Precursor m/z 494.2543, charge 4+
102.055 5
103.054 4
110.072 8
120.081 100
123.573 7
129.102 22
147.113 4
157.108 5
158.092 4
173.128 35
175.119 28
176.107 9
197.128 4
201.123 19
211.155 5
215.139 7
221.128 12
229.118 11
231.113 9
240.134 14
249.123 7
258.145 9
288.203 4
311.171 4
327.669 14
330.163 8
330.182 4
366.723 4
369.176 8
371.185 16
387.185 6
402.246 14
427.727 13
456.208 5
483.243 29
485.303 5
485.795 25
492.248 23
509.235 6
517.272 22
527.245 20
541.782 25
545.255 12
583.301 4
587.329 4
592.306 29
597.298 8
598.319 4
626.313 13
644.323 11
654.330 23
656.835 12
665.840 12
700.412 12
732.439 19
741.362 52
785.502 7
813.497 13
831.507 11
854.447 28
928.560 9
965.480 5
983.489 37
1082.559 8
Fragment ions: 175.119 y1 +R, 288.203 y2 +I, 402.246 y3 +N, 517.272 y4 +D, 654.330 y5 +H, 327.669 y5²⁺, 741.362 y6 +S, 371.185 y6²⁺, 854.447 y7 +L, 427.727 y7²⁺, 983.489 y8 +E, 492.248 y8²⁺, 1082.559 y9 +V, 541.782 y9²⁺, 592.306 y10²⁺ +T, 665.840 y11²⁺ +F, 258.145 b2 +EK, 387.185 b3 +E, 545.255 b5 +SA, 644.323 b6 +V, 157.108 y1-H2O, 158.092 y1-NH3, 965.480 y8-H2O, 483.243 y8-H2O²⁺, 583.301 y10-H2O²⁺, 656.835 y11-H2O²⁺, 240.134 b2-H2O, 369.176 b3-H2O, 456.208 b4-H2O, 527.245 b5-H2O, 626.313 b6-H2O, 102.055 a1, 173.128 internal TV-CO, 201.123 internal TV, 221.128 internal FT-CO, 229.118 internal VE, 231.113 internal FT-H2O, 249.123 internal FT, 330.163 internal TVE, 110.072 Imm-H, 120.081 Imm-F
Best match: EKESAVFTVELSHDNIR
Assignment confidence: 0.99
Modifications: none; Elemental formula: C85H136N24O30; Monoisotopic mass: 1972.9854 Da; Precursor mass error: +1.4 ppm; Share of listed intensity explained: 78%; Taxon: Homo sapiens; Measured neutral mass: 1972.988 Da; Order taken from the database: E1-K2, S4-A5
Probably mixed in: RVPFSLLR (2+), giving 587.329 b5, 700.412 b6, 732.439 y6, 813.497 b7, 831.507 y7

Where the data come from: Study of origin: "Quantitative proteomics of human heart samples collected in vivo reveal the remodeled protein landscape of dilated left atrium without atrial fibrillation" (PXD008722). The biological material was derived from Homo sapiens. Recorded for this sample: material: right atrium biopsy; clinical group: mitral valve regurgitation; fraction: 6. Enzymatic digestion was performed using trypsin. Precursors were fragmented using HCD; instrument: Q Exactive.